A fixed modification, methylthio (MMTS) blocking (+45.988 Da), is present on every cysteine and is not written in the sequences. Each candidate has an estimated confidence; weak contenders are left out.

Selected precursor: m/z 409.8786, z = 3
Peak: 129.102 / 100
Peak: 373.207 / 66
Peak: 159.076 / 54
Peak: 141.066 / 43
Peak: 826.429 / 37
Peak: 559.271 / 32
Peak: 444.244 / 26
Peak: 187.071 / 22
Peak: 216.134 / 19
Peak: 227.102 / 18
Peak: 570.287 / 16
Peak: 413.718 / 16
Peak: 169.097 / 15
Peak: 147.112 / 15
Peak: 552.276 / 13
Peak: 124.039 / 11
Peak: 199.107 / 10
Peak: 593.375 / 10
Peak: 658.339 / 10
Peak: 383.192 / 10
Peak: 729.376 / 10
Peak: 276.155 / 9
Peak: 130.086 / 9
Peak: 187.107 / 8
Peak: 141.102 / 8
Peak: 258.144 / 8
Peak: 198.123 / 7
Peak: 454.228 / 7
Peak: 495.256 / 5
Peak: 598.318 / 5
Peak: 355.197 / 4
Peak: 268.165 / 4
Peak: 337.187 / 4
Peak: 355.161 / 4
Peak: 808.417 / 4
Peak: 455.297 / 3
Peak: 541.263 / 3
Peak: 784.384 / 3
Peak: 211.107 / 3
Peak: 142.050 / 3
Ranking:
  GESKPAVDAPEK [near certain]
Formula: C52H86N14O20
Monoisotopic mass: 1226.6143 Da
Explained intensity: 86%
Precursor neutral mass: 1226.614 Da
Residues whose order the peaks leave open: G1-E2, S3-K4
Peak identities: 129.102: y1-H2O+, 130.086: y1-NH3+, 141.102: internal PA-CO, 147.112: y1+, 159.076: a2+, 169.097: internal PA, 187.071: b2+, 187.107: y3++, 198.123: internal SK-H2O, 199.107: internal PE-CO, 216.134: internal SK, 227.102: internal PE, 258.144: y2-H2O+, 268.165: internal PAV, 276.155: y2+, 355.197: y3-H2O+, 373.207: y3+, 383.192: internal PAVD, 413.718: y8++, 444.244: y4+, 454.228: internal PAVDA, 541.263: b11++, 552.276: b6-H2O+, 559.271: y5+, 570.287: b6+, 658.339: y6+, 729.376: y7+, 784.384: b8+, 808.417: y8-H2O+, 826.429: y8+

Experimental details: Organism(s): Marchantia polymorpha. Proteins were proteolysed with trypsin. Instrument: Orbitrap Exploris 480; fragmentation: HCD.